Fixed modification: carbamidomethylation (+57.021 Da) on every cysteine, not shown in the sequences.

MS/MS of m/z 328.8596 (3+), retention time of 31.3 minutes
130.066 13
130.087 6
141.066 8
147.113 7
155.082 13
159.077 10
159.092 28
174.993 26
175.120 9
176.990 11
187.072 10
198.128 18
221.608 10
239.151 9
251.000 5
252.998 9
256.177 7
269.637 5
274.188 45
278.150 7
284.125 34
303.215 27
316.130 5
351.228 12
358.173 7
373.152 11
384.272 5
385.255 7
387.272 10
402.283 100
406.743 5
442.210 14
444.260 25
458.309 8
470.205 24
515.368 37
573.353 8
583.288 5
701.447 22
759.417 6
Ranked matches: {"PGEWLVRK": 0.99}
Chemical formula: C46H73N13O11 | Calculated monoisotopic mass: 983.5553 Da | Mass error: +1.7 ppm | Intensity explained: 66% | Backbone bonds with an ion: 7 of 7 | Species: Homo sapiens | Order taken from the database: none
Peak annotations: 402.283: y3, 515.368: y4, 284.125: b3, 159.092: immonium W, 303.215: y2, 444.260: y7^2, 470.205: b4, 701.447: y5, 442.210: a4, 155.082: b2, 351.228: y5^2, 373.152: internal-GEW, 187.072: internal-GE, 159.077: internal-GE-28, 256.177: internal-VR, 385.255: y3-17, 147.113: y1, 130.087: y1-17, 384.272: y3-18, 406.743: y6-18^2, 583.288: b5, 316.130: internal-EW

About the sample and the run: The sample was prepared from Homo sapiens. Digested with trypsin. Fragmentation was done with HCD.